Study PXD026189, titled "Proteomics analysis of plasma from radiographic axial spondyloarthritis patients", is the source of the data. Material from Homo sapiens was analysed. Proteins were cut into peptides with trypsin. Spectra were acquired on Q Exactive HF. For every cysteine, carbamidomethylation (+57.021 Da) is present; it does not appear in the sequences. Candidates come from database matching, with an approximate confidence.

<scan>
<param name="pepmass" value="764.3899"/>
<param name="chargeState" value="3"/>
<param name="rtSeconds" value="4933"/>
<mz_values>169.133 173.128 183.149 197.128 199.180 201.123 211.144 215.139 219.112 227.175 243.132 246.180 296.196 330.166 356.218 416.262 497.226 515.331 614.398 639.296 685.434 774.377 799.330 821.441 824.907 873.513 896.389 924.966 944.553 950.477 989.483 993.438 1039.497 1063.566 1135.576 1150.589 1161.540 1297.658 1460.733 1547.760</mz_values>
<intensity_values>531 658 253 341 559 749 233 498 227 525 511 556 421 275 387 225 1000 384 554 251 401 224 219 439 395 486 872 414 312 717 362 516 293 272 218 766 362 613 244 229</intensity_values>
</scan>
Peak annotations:
m/z 173.128: a2
m/z 197.128: internal LT-H2O
m/z 201.123: b2
m/z 215.139: internal LT
m/z 243.132: internal LE
m/z 246.180: y2
m/z 296.196: b3-H2O
m/z 330.166: internal SLE
m/z 774.377: y14²⁺
m/z 821.441: y8
m/z 824.907: y15²⁺
m/z 924.966: y17²⁺
m/z 950.477: y9
m/z 989.483: y18²⁺
m/z 1063.566: y10
m/z 1150.589: y11
m/z 1297.658: y12
m/z 1460.733: y13
m/z 1547.760: y14
Potential peptides:
1) LSLESLTSYFSIESSTKGDVK - 99%
Bond coverage: 12 of 20
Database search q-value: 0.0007
Protein: Apolipoprotein B-100 (APOB, P04114)
Protein's organism: Homo sapiens
Order taken from the database: L1-S2, S5-L6, S14-D19, V20-K21